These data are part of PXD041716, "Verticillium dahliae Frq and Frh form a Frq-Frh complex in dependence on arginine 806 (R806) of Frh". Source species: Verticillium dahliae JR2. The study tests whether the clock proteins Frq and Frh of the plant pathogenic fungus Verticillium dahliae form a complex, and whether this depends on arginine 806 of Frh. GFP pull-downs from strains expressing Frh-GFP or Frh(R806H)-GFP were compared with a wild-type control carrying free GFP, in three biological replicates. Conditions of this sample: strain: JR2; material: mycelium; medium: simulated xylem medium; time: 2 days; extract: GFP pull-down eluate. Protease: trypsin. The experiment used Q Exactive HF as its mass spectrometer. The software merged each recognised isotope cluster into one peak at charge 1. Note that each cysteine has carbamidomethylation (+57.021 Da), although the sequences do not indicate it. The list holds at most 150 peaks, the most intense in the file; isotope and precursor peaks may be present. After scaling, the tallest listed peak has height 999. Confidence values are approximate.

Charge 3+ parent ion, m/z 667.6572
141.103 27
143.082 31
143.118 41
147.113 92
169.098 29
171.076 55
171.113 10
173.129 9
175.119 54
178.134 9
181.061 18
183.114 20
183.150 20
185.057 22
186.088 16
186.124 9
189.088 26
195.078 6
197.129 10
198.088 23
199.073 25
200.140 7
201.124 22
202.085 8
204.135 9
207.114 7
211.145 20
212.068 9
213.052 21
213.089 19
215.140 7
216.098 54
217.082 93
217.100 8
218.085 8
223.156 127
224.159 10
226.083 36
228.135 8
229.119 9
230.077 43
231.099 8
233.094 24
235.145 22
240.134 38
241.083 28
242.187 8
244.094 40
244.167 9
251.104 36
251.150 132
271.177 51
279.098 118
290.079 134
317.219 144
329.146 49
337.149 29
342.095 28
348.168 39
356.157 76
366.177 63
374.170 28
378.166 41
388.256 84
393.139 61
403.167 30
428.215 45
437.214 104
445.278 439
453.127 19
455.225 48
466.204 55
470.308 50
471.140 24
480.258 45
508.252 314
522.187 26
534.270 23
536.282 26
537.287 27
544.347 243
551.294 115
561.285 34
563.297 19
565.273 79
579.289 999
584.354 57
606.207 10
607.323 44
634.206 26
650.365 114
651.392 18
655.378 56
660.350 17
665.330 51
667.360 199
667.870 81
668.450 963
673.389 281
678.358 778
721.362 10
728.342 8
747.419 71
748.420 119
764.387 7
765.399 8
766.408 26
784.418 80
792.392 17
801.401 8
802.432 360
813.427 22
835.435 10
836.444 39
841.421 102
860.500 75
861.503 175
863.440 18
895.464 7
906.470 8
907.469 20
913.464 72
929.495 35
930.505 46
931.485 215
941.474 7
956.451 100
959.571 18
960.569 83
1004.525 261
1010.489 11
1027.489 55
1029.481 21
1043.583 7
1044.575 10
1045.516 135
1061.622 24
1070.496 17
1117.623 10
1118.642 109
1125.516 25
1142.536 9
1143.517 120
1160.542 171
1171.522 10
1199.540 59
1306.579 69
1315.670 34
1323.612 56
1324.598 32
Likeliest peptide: HIDAAAVYDNEEEVGAGIK
Estimated probability: 0.99
Chemical formula: C86H133N23O32
Monoisotopic mass: 1999.9487 Da
Precursor mass error: +0.5 ppm
Matched intensity: 57%
Backbone bonds with an ion: 16 of 18
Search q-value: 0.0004
Species: Verticillium dahliae
Measured neutral mass: 1999.950 Da
Order not shown by the fragments: H1-I2, G17-I18
Matched peaks:
143.082 internal AA
143.118 internal AV-CO
147.113 y1
171.113 internal AV
186.088 internal GAG
201.124 internal ID-CO
216.098 internal NE-CO
217.100 internal NE-CO isotope
223.156 a2
224.159 a2 isotope
226.083 internal NE-H2O
228.135 internal VGA
229.119 internal ID
230.077 internal DN
242.187 y2-H2O
244.094 internal NE
251.104 internal YD-CO
251.150 b2
279.098 internal YD
317.219 y3
329.146 internal DAAA
348.168 b3-H2O
366.177 b3
378.166 internal VYD
388.256 y4
393.139 internal YDN
437.214 b4
445.278 y5
480.258 a5
508.252 b5
522.187 internal YDNE
544.347 y6
551.294 a6
579.289 b6
650.365 a7
655.378 y7-H2O
660.350 b7-H2O
673.389 y7
678.358 b7
784.418 y8-H2O
802.432 y8
813.427 a8
841.421 b8
913.464 y9-H2O
956.451 b9
1045.516 y10
1070.496 b10
1142.536 y11-H2O
1143.517 y11-NH3
1160.542 y11
1199.540 b11
1306.579 y12-NH3
1323.612 y12